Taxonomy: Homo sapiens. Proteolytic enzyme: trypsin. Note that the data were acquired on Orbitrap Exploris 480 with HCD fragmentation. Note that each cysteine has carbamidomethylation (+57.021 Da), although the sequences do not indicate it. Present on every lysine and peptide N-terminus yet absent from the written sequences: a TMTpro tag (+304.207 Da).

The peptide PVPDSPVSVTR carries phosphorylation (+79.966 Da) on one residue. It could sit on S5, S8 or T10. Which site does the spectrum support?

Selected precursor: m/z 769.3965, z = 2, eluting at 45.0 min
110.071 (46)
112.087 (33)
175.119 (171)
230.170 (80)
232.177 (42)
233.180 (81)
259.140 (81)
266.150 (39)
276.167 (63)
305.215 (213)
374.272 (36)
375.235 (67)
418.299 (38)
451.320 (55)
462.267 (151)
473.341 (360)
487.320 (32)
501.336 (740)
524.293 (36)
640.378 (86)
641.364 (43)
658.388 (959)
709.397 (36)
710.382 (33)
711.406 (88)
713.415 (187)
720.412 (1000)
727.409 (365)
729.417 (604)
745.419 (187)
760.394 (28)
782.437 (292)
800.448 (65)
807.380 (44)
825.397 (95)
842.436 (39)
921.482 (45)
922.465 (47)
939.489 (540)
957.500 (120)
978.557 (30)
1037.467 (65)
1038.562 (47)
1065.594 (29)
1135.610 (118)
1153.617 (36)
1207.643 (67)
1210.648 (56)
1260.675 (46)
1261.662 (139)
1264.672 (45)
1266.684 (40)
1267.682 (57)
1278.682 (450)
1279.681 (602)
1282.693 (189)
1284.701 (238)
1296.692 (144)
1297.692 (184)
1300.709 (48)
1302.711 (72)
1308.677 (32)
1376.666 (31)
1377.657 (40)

The site of modification is S5; the peptide is PVPDS[+79.9663]PVSVTR. For y(4) at 462.267 and y(6) at 658.388, S5 gives a match and placement on S8 gives none. The ion evidence from y(3) at 375.235, y(4) at 462.267 and y(6) at 658.388 matches a modified S5 and not a modification on T10.

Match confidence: 0.90
Peaks accounted for:
| m/z | ion |
|---|---|
| 175.119 | y(1) |
| 276.167 | y(2) |
| 375.235 | y(3) |
| 462.267 | y(4) |
| 658.388 | y(6) |
| 1037.467 | y(9) |
| 501.336 | b(2) |
| 713.415 | b(4) |
| 259.140 | y(2)-NH3 |
| 640.378 | y(6)-H2O |
| 641.364 | y(6)-NH3 |
| 727.409 | y(7)-H3PO4 |
| 807.380 | y(7)-H2O |
| 842.436 | y(8)-H3PO4 |
| 939.489 | y(9)-H3PO4 |
| 1038.562 | y(10)-H3PO4 |
| 782.437 | b(5)-H3PO4 |
| 978.557 | b(7)-H3PO4 |
| 1065.594 | b(8)-H3PO4 |
| 374.272 | a(1) |
| 473.341 | a(2) |
| 720.412 | parent-H3PO4²⁺ |
| 760.394 | parent-H2O²⁺ |
| 112.087 | Imm-R-NH3 |
| 305.215 | cleaved tag |